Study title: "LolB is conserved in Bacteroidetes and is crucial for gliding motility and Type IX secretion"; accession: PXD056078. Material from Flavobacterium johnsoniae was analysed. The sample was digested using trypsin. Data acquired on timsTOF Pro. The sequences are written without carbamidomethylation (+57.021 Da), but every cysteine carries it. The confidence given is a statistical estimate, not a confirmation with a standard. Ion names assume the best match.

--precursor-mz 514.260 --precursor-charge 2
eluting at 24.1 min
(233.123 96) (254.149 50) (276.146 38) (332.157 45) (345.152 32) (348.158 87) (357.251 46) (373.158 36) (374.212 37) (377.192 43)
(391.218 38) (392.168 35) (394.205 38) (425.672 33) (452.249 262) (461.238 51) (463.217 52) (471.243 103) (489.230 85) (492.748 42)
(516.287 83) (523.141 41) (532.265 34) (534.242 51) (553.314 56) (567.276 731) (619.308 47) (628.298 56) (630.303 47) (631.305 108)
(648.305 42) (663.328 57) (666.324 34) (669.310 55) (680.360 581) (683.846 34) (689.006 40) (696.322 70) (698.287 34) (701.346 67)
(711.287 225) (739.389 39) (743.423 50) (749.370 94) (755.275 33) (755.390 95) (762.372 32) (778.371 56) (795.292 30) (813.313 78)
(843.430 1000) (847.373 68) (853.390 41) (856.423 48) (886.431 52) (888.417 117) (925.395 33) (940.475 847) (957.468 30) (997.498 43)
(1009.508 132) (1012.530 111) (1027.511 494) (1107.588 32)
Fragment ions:
348.16,b3
452.25,y4
461.24,b4
463.22,internal YLDA
489.23,internal PYLD
567.28,y5
631.31,internal PYLDAA
663.33,y6-NH3
680.36,y6
843.43,y7
940.48,y8
1027.51,prec
Plausible peptides:
#1 SPYLDAAYK - 99%
Molecular formula: C48H70N10O15
Calculated monoisotopic mass: 1026.5022 Da
Explained intensity: 60%
Backbone bonds with an ion: 5 of 8